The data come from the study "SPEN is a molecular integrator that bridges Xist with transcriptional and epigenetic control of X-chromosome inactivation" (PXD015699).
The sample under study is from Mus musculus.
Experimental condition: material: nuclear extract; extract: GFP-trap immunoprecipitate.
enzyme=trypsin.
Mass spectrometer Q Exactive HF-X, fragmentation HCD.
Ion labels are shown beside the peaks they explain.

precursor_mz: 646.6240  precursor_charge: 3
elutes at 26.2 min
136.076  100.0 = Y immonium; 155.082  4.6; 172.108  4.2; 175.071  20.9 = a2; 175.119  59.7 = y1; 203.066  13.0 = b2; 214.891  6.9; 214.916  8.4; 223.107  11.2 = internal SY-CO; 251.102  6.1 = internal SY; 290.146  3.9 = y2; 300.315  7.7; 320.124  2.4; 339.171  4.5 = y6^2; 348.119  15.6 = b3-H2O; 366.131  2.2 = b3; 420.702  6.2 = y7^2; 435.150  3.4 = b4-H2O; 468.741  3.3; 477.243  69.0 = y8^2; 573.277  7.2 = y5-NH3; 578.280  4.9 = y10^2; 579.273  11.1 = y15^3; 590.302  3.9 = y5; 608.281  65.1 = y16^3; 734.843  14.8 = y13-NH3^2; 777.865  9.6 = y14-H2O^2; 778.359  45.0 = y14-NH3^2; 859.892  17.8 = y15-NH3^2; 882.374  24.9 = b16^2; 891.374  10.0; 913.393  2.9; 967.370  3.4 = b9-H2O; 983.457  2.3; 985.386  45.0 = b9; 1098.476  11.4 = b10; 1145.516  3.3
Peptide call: DSYSSSRSDLYSSGRDR (confidence 99%)
Modifications: none; Precursor neutral mass: 1936.850 Da